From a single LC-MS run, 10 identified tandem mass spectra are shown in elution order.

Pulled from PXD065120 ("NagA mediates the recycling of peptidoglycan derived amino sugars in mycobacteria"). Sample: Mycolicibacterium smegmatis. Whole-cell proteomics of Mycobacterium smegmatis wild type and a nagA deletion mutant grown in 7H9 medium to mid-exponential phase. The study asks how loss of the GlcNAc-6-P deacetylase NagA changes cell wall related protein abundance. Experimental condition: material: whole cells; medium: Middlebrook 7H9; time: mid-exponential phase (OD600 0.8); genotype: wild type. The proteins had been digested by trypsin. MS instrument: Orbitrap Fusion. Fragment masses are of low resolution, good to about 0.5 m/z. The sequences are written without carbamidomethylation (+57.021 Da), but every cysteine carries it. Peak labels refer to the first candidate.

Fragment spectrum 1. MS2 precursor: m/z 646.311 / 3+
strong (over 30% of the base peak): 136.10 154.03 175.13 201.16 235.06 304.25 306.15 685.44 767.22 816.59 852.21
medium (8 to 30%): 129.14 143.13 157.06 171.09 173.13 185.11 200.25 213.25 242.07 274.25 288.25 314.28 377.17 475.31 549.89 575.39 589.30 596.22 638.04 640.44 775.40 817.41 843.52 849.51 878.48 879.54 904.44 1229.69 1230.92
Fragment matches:
- y1, 175.13
- y2, 304.25
- y4, 575.39
- y12²⁺, 685.44
- y13²⁺, 767.22
- y14²⁺, 816.59
- y15²⁺, 852.21
- b2, 235.06
- b3, 306.15
- y1-H2O, 157.06
- b12-H2O, 1229.69
- a4, 377.17
- y4²⁺ or b3-H2O, 288.25
- precursor-H2O³⁺, 640.44
- imm Y, 136.10
Leading candidate: SM[Oxidation]AVYLNGQGIPDRDER (prob. 99%)
Residues whose order the peaks leave open: S1-M2, L6-D13, R14-D15

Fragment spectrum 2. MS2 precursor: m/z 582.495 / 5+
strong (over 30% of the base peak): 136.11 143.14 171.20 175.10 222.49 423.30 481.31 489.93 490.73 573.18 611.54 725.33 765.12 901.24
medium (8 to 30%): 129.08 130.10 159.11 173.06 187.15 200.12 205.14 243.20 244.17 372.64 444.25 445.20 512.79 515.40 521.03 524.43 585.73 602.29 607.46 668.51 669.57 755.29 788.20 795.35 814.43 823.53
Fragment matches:
- y1, 175.10
- y3, 444.25
- y8²⁺, 489.93
- y10²⁺, 611.54
- y12²⁺, 725.33
- y15³⁺, 607.46
- y19³⁺, 765.12
- b2, 171.20
- b14²⁺, 788.20
- a2, 143.14
- imm Y, 136.11
Leading candidate: GLMTTIHAYTQDQNLQDGPHKDLRR (prob. 90%)
Residues whose order the peaks leave open: G1-L2, M3-I6, H7-T10, Q11-Q13, Q16-D17, G18-D22, L23-R24

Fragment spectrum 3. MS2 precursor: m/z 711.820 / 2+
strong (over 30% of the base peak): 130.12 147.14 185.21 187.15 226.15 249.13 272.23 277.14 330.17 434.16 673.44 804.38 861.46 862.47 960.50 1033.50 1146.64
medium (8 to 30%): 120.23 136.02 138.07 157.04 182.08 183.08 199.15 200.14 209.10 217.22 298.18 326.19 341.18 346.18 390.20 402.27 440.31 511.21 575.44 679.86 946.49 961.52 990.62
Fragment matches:
- y4, 402.27
- y7, 804.38
- y9, 1033.50
- y10, 1146.64
- b2, 277.14
- b3, 390.20
- y1-H2O, 157.04
- a2, 249.13
Leading candidate: M[Oxidation]ELNDESWGAVR (prob. 90%)
Residues whose order the peaks leave open: M1-E2, N4-D5, E6-W8, G9-R12

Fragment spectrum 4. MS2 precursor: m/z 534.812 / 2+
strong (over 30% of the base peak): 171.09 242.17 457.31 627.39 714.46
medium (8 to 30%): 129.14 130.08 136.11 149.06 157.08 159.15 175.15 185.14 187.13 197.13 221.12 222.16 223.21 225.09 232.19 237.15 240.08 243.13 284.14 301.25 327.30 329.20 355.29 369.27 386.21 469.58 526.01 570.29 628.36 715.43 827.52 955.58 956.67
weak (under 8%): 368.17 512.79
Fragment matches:
- y1, 175.15
- y2, 232.19
- y3, 329.20
- y4, 386.21
- y5, 457.31
- y6, 570.29
- y7, 627.39
- y8, 714.46
- y9, 827.52
- y11, 955.58
- b2, 171.09
- b3, 242.17
- b4, 355.29
- y1-H2O, 157.08
- y4-H2O, 368.17
- y4-NH3, 369.27
- a4, 327.30
- precursor-H2O²⁺, 526.01
- y7 M+1, 628.36
- y8 M+1, 715.43
- y11 M+1, 956.67
Leading candidate: LGALSGLAGPGR (prob. 99%)
Residues whose order the peaks leave open: none

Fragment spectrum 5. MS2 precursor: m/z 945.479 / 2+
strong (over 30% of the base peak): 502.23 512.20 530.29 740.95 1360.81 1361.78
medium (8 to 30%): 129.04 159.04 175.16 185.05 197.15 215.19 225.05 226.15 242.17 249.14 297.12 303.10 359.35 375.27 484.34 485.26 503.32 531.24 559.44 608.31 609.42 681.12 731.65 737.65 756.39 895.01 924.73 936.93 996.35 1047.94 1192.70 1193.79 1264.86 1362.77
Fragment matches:
- y1, 175.16
- y5, 608.31
- y11, 1192.70
- y13, 1360.81
- y13²⁺, 681.12
- b5, 530.29
- y10-H2O²⁺, 559.44
- b4-H2O, 375.27
- b5-H2O, 512.20
- a5, 502.23
- b5 M+1, 531.24
- y13 M+1, 1361.78
Leading candidate: GFTSHPAGSVLVEFGQTR (prob. 90%)
Residues whose order the peaks leave open: G1-H5, P6-A7, G8-E13, F14-T17

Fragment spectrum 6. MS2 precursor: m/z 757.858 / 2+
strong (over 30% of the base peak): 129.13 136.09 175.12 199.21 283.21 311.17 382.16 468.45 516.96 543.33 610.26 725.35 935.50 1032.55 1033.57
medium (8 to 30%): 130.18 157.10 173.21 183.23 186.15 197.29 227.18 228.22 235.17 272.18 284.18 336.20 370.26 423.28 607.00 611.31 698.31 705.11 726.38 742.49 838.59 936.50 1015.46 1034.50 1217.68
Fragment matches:
- y1, 175.12
- y5, 610.26
- y6, 725.35
- y7, 838.59
- y8, 935.50
- y8²⁺, 468.45
- y9, 1032.55
- y9²⁺, 516.96
- b2, 311.17
- b3, 382.16
- y1-H2O, 157.10
- a2, 283.21
- y9-NH3 or b10-H2O, 1015.46
- imm Y, 136.09
- y5 M+1, 611.31
- y6 M+1, 726.38
- y8 M+1, 936.50
Leading candidate: FYATPPIDGAFCR (prob. 99%)
Residues whose order the peaks leave open: F1-Y2, G9-C12

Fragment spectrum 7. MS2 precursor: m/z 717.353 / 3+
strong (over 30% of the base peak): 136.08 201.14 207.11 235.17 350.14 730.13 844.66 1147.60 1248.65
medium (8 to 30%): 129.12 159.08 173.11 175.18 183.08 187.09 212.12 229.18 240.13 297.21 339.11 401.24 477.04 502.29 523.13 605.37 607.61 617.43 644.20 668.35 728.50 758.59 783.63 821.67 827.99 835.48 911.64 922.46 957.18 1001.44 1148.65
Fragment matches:
- y1, 175.18
- y4, 502.29
- y5, 617.43
- y9, 1147.60
- y10, 1248.65
- y12²⁺, 730.13
- y15²⁺, 844.66
- b2, 235.17
- b3, 350.14
- y6-NH3, 728.50
- y8-NH3, 1001.44
- y15-H2O²⁺, 835.48
- a2, 207.11
- y13²⁺ or b14-H2O²⁺, 758.59
- imm Y, 136.08
- y9 M+1, 1148.65
Leading candidate: YADIDGGPLTECLKDVVER (prob. 99%)
Residues whose order the peaks leave open: Y1-A2, D5-G7, P8-L9, E11-K14, V16-E18

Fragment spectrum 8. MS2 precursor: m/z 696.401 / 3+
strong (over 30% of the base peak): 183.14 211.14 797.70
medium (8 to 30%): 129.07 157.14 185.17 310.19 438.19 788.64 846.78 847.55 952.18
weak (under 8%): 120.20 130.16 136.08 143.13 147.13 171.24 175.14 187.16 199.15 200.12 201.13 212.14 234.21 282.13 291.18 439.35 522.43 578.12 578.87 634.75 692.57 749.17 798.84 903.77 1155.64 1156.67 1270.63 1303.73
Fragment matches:
- y1, 147.13
- y2, 234.21
- y3, 291.18
- y4, 438.19
- y10, 1155.64
- y11, 1270.63
- y12²⁺, 692.57
- y13²⁺, 749.17
- y14²⁺, 797.70
- y15²⁺, 846.78
- y16²⁺, 903.77
- y17²⁺, 952.18
- b2, 185.17
- b3, 282.13
- y1-H2O, 129.07
- y14-H2O²⁺, 788.64
- a2, 157.14
- imm F, 120.20
- imm Y, 136.08
- y10 M+1, 1156.67
Leading candidate: IAPLVPLLDGDRIYIFGSK (prob. 99%)
Residues whose order the peaks leave open: I1-A2, G10-I15

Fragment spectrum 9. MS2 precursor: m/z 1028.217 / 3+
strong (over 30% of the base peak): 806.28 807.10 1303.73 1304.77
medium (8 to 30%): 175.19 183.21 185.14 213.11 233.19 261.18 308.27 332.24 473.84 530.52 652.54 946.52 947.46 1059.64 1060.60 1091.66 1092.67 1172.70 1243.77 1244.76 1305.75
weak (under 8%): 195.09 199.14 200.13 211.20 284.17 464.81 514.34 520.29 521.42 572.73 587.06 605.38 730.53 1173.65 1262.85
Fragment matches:
- y1, 175.19
- y5, 605.38
- y9, 1091.66
- y11, 1303.73
- y11²⁺, 652.54
- y14²⁺, 806.28
- b4, 520.29
- b6, 730.53
- b8, 946.52
- b8²⁺, 473.84
- b9, 1059.64
- b9²⁺, 530.52
- b10, 1172.70
- b10²⁺, 587.06
- b11, 1243.77
- b2-H2O, 199.14
- b2-NH3, 200.13
- b8 M+1, 947.46
- b9 M+1, 1060.60
- b10 M+1, 1173.65
- b11 M+1, 1244.76
- y11 M+1, 1304.77
Leading candidate: ESRFPISEILAQTPPIPDTAQWGIFLR (prob. 90%)
Residues whose order the peaks leave open: E1-F4, P5-I6, S7-E8, Q12-T13, P14-I16, P17-D18, T19-W22, G23-L26

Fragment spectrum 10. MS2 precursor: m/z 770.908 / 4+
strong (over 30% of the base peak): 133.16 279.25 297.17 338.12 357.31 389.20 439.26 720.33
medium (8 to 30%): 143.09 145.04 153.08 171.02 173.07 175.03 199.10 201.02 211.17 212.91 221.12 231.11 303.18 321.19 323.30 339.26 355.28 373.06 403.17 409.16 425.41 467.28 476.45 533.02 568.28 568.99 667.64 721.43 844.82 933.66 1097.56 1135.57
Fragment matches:
- y1, 175.03
- y2, 338.12
- y6, 720.33
- b3, 355.28
- b9²⁺, 467.28
- b10²⁺, 533.02
- b11, 1135.57
- y2-NH3, 321.19
- b4-NH3, 409.16
- b11²⁺ or y10²⁺, 568.28
- y6 M+1, 721.43
Leading candidate: LQLAHVAEAMAVVAAETIAGAETLPLGDYR (prob. 90%)
Residues whose order the peaks leave open: L1-L3, A4-A9, V12-L24, P25-D28